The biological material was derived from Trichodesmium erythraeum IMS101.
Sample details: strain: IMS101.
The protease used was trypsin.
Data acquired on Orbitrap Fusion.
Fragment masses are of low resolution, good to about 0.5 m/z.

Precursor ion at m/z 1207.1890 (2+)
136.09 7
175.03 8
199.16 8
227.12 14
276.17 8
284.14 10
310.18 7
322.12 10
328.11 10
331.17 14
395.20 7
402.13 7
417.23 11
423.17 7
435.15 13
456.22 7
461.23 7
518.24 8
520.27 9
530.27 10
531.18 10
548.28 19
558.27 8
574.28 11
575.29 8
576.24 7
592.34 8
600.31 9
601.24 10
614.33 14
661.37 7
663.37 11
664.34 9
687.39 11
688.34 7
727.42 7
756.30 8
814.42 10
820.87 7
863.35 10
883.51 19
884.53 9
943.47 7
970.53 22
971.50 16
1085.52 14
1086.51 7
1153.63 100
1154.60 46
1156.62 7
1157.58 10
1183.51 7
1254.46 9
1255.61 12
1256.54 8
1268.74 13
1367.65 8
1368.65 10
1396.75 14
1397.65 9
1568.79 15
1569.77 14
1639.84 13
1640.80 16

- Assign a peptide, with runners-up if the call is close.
  LITYGLLAGDKDPIESIGLIGVR (99%)

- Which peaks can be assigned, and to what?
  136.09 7 imm(Y)
175.03 8 y_1
199.16 8 a_2
227.12 14 b_2
276.17 8 ?
284.14 10 ?
310.18 7 b_3-H2O
322.12 10 ?
328.11 10 b_3
331.17 14 y_3
395.20 7 ?
402.13 7 ?
417.23 11 ?
423.17 7 ?
435.15 13 ?
456.22 7 ?
461.23 7 ?
518.24 8 ?
520.27 9 a_5
530.27 10 b_5-H2O
531.18 10 ?
548.28 19 b_5
558.27 8 ?
574.28 11 ?
575.29 8 ?
576.24 7 ?
592.34 8 ?
600.31 9 ?
601.24 10 ?
614.33 14 y_6
661.37 7 b_6
663.37 11 ?
664.34 9 ?
687.39 11 ?
688.34 7 ?
727.42 7 y_7
756.30 8 ?
814.42 10 y_8
820.87 7 y_16++
863.35 10 ?
883.51 19 ?
884.53 9 ?
943.47 7 y_9
970.53 22 ?
971.50 16 ?
1085.52 14 ?
1086.51 7 ?
1153.63 100 y_11
1154.60 46 y_11 isotope
1156.62 7 ?
1157.58 10 ?
1183.51 7 ?
1254.46 9 ?
1255.61 12 ?
1256.54 8 ?
1268.74 13 y_12
1367.65 8 ?
1368.65 10 ?
1396.75 14 y_13
1397.65 9 y_13 isotope
1568.79 15 y_15
1569.77 14 y_15 isotope
1639.84 13 y_16
1640.80 16 y_16 isotope

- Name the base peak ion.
  The annotation at m/z 1153.63 is y_11, which stands for the last 11 residues (PIESIGLIGVR), charge 1+.

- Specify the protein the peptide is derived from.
  Phycobilisome protein (Tery_4799, Q10VH4), residues 62 to 84.